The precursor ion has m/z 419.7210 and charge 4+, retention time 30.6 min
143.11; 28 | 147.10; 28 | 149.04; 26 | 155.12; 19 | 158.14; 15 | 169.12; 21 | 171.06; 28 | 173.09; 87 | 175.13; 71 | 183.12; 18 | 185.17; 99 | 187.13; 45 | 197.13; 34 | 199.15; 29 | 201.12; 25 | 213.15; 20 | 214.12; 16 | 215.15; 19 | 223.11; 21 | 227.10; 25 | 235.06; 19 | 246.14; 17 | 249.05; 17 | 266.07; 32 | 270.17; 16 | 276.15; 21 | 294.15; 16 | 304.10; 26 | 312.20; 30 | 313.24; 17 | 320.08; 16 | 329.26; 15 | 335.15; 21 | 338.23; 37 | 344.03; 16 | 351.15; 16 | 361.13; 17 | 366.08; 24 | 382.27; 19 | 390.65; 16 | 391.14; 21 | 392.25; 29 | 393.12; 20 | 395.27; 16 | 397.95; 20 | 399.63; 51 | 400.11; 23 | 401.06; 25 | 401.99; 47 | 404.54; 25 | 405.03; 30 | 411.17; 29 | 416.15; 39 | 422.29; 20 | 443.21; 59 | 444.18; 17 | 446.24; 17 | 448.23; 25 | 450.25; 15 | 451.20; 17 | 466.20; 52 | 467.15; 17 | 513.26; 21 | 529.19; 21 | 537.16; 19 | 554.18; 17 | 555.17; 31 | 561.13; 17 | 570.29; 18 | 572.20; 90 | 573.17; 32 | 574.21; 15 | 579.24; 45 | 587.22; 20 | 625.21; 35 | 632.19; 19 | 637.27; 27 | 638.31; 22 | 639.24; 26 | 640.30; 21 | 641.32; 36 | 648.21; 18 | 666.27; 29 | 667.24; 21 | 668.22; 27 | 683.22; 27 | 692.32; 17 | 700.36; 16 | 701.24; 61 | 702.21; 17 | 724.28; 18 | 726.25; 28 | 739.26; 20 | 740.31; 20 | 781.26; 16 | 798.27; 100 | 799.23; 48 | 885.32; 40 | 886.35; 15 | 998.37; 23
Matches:
* VITVHQISPEEMHR 99%
PTMs: none; Chemical formula: C72H118N22O22S; Theoretical neutral mass: 1674.8512 Da; Precursor mass error: +2.2 ppm; Matched intensity: 31%; Bonds covered: 10 of 13; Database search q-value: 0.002; Source protein: Beta-1,3-galactosyltransferase 1 (B3GALT1, Q9Y5Z6); Protein positions: 300-313; Observed mass: 1674.855 Da; Residues whose order the peaks leave open: V1-I2, T3-V4, H5-Q6
Fragment matches:
175.13  y1
185.17  a2
213.15  b2
294.15  y2-18
312.20  y2
399.63  y6^2
443.21  y3
444.18  y3 M+1
554.18  y4-18
572.20  y4
573.17  y4 M+1
632.19  y10^2
683.22  y5-18 or b12^2
701.24  y5
702.21  y5 M+1
781.26  y6-17
798.27  y6
799.23  y6 M+1
885.32  y7
886.35  y7 M+1
998.37  y8

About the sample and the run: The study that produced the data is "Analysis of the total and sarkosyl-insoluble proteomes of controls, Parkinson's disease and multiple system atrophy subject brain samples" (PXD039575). Sample species: Homo sapiens. Recorded for this sample: material: post-mortem brain tissue. The digest was prepared with trypsin. Mass spectrometer: Orbitrap Fusion Lumos. Fragmentation method: HCD. Fragment m/z values are accurate only to about 0.5.